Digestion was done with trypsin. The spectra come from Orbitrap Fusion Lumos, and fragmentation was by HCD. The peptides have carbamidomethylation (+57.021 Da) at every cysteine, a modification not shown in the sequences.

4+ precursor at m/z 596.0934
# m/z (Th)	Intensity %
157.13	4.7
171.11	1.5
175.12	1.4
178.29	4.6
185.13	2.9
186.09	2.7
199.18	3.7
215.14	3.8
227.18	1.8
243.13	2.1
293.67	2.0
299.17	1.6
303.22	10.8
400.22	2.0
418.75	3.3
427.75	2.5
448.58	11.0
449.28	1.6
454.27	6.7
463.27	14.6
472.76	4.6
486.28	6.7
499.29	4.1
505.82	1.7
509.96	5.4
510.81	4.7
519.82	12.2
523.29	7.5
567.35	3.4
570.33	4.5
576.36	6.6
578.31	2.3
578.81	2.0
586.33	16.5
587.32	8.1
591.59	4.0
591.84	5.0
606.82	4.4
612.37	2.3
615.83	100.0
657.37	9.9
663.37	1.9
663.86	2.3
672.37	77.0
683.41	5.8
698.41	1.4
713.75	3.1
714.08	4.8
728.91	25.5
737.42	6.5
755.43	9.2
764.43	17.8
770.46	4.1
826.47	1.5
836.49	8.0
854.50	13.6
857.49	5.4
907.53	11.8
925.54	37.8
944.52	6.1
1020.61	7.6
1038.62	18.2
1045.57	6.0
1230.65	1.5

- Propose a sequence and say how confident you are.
  EIIKDVGVAIIGQTSSLAPADKR (99%)

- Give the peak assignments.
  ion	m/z
int(AI-28)	157.13
int(VA)	171.11
y1	175.12
int(AI)	185.13
int(GQ)	186.09
int(II-28)	199.18
a2	215.14
int(II)	227.18
b2	243.13
y5^2	293.67
int(IGQ)	299.17
y2	303.22
int(KDVG)	400.22
b8-18^2	418.75
b8^2	427.75
y13^3	448.58
b9-18^2	454.27
b9^2	463.27
y9^2	472.76
y14^3	486.28
y15^3	509.96
b10-18^2	510.81
b10^2	519.82
y10^2	523.29
b11-18^2	567.35
b11^2	576.36
y11-18^2	578.31
y11-17^2	578.81
y5	586.33
y11^2	587.32
prec-18^4	591.59
prec-17^4	591.84
y12-18^2	606.82
y12^2	615.83
y6	657.37
y13-18^2	663.37
y13-17^2	663.86
y13^2	672.37
b6	698.41
y21^3	713.75
y21^3 iso1	714.08
y14^2	728.91
b7-18	737.42
b7	755.43
y15^2	764.43
y7	770.46
b8-18	836.49
b8	854.50
y8	857.49
b9-18	907.53
b9	925.54
y9	944.52
b10-18	1020.61
b10	1038.62
y10	1045.57
y12	1230.65

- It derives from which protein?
  Thymidine phosphorylase (deoA, Q8XB35), residues 144 to 166.